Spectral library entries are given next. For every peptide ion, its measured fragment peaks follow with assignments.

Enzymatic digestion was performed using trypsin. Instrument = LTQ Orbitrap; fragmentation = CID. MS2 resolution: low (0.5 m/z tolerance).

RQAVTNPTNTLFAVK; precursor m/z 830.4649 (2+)
464.3 0.28 y_4, 524.5 0.21,
533.7 0.61, 542.6 0.70 b_10^2+,
556.8 0.17, 576.6 0.23,
581.3 0.71, 582.1 0.34,
590.1 0.70, 593.4 0.18,
599.2 0.23 b_11^2+, 642.6 0.20,
646.4 0.20, 653.5 0.21,
658.5 0.20, 664.0 0.39,
670.5 1.00 b_6, 671.8 0.40,
672.7 0.44, 685.2 0.18,
690.6 0.29, 699.2 0.78,
707.9 0.17 b_13^2+, 749.0 0.25,
800.0 0.18, 813.6 0.18,
821.6 0.19 p-H2O^2+, 868.5 0.40 b_8,
982.6 0.25 b_9, 990.6 0.22 y_9,
1083.6 0.32 b_10, 1169.4 0.31,
1196.8 0.61 b_11, 1197.8 0.51 b_11 13C,
1343.6 0.50 b_12, 1344.7 0.28 b_12 13C,
1414.7 0.75 b_13, 1415.8 0.53 b_13 13C,
1513.7 0.94 b_14, 1514.8 0.55 b_14 13C
Estimated confidence: 99%

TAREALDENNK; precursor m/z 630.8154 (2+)
226.2 0.04, 323.2 0.07,
375.4 0.06 y_3, 434.1 0.07,
469.3 0.05, 486.3 0.25 y_4-H2O,
487.3 0.12, 501.1 0.04,
504.3 0.36 y_4, 505.3 0.08 y_4 13C,
529.3 0.10 b_5, 544.7 0.04,
549.4 0.04, 567.4 0.03,
585.5 0.05, 591.4 0.03,
600.2 0.04, 608.9 0.21,
609.6 0.09, 613.7 0.21,
614.5 0.12, 619.3 0.05 y_5,
622.3 0.50 p-H2O^2+, 623.0 0.07,
642.4 0.16 b_6, 713.6 0.09,
757.5 1.00 b_7, 758.5 0.31 b_7 13C,
886.5 0.25 b_8, 887.5 0.10 b_8 13C,
914.5 0.05 y_8-H2O, 932.4 0.04 y_8,
1000.4 0.17 b_9, 1001.5 0.09 b_9 13C,
1097.5 0.05 b_10-NH3, 1098.5 0.04 b_10-NH3 13C,
1114.5 0.13 b_10, 1115.6 0.16,
1116.7 0.04, 1132.5 0.04
Estimated confidence: 99%

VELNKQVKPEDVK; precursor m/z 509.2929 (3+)
183.1 0.02, 201.1 0.01,
227.0 0.02, 228.1 0.03 y_2-H2O,
229.1 0.03, 246.1 0.17 y_2,
342.3 0.03 b_3, 370.8 0.02,
470.3 0.08 b_8^2+, 471.3 0.02,
472.4 0.08, 473.4 0.02,
476.5 0.01, 487.4 0.02,
491.6 0.03, 497.6 0.01,
499.7 0.03, 500.5 0.03,
527.1 0.04, 545.3 0.08,
546.3 0.02, 569.4 0.01,
582.6 0.01, 587.5 0.04 y_5,
592.8 0.02, 623.1 0.02,
632.3 0.03, 641.1 1.00 b_11^2+,
649.6 0.12 y_11^2+, 690.7 0.01,
705.4 0.01, 713.9 0.01,
729.4 0.02, 773.5 0.03,
811.5 0.06 b_7, 812.5 0.02 b_7 13C,
842.5 0.02, 939.6 0.04 b_8,
1052.6 0.04 y_9-H2O, 1053.7 0.01 y_9-H2O 13C
Estimated confidence: 99%

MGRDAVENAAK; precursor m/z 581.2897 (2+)
218.2 0.10 y_2, 323.0 0.10,
363.2 0.07, 386.2 0.13 y_4-NH3,
403.4 0.31 y_4, 428.7 0.07,
437.4 0.11 b_8^2+, 450.3 0.09,
459.1 0.08, 460.2 0.19 b_4,
464.1 0.10, 472.9 0.21 b_9^2+,
499.5 0.10, 531.2 0.08 b_5,
532.4 0.14 y_5, 563.7 0.16,
564.4 0.11, 571.2 0.07,
572.2 0.44 p-H2O^2+, 572.9 0.47,
573.5 0.15, 630.6 0.15,
631.6 0.08, 702.3 0.19 y_7,
758.8 0.09, 759.4 0.57 b_7,
760.4 0.19 b_7 13C, 817.5 0.13 y_8,
843.5 0.09, 845.4 0.07 a_8,
873.5 0.16 b_8, 916.6 0.15,
944.4 0.46 b_9, 945.6 0.14 b_9 13C,
957.5 0.08, 987.8 0.09,
998.4 0.07 b_10-NH3, 1015.4 1.00 b_10,
1016.6 0.40 b_10 13C, 1033.6 0.14
Estimated confidence: 99%